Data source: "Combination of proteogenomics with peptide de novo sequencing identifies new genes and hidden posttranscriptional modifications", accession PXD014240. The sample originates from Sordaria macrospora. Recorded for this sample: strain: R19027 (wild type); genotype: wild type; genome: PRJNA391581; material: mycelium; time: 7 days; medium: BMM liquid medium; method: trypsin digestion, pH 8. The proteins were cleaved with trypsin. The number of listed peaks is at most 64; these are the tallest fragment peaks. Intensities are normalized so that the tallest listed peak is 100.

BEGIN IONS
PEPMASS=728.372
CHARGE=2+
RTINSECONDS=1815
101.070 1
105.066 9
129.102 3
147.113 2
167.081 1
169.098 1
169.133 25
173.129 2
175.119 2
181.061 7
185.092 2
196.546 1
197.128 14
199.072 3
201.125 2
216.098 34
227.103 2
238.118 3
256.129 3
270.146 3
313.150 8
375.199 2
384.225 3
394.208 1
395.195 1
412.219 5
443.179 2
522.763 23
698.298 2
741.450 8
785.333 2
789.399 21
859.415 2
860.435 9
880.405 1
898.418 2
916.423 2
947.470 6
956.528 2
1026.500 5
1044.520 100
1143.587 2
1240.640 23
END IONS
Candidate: SQPVPSAPSEESLK - 0.99
Modifications: none; Formula: C62H102N16O24; Backbone bonds with an ion: 7 of 13; From protein: Phosphoinositide phospholipase C (SMACR_03962, A0A8S8ZZJ2); Residues: 716-729; Taxon: Sordaria macrospora
Explained peaks: immonium Q at 101.07; y1-18 at 129.10; y1 at 147.11; internal-PS-18 at 167.08; internal-AP at 169.10; internal-PV-28 at 169.13; internal-SL-28 at 173.13; internal-PS at 185.09; internal-PV at 197.13; b2-17 at 199.07; internal-SL at 201.13; b2 at 216.10; internal-PSA-18 at 238.12; internal-PSA at 256.13; b3 at 313.15; a4 at 384.23; b4-18 at 394.21; b4 at 412.22; internal-PSEE at 443.18; y10^2+ at 522.76; y7 at 789.40; y8 at 860.44; y9 at 947.47; y10-18 at 1026.50; y10 at 1044.52; y11 at 1143.59; y12 at 1240.64